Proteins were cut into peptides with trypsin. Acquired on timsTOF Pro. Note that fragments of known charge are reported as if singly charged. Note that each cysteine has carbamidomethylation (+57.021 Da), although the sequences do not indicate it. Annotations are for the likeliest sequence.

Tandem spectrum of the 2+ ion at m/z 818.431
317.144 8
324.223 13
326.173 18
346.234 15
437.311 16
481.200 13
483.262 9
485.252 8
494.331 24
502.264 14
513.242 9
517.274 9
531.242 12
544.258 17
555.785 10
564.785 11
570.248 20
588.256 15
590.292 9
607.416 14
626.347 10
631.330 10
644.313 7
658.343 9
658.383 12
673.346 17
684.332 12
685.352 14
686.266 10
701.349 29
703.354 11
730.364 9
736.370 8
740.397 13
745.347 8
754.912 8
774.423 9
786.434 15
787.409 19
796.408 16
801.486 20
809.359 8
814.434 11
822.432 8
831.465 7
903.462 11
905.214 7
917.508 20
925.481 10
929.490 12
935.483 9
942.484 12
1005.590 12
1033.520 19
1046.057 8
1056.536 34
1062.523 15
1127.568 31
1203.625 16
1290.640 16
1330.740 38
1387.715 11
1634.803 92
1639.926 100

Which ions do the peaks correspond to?
y3 +LTI 346.234
y7 822.432
b4 317.144
b7 +AEA 588.256
b8 +L 701.349
b9 +L 814.434
b10 +Q 942.484
b11 +N 1056.536
b12 +A 1127.568
b13 +Y 1290.640
y8-H2O 917.508
b7-H2O 570.248
b9-H2O 796.408
a9 786.434

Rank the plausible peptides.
{"GTGTAEALLQNAYLTI": "almost certain, 99%"}

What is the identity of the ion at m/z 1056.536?
That peak, m/z 1056.536, is b11: the first 11 residues (GTGTAEALLQN), charge 1+.

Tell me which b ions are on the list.
b4, b7, b8, b9, b10, b11, b12 and b13.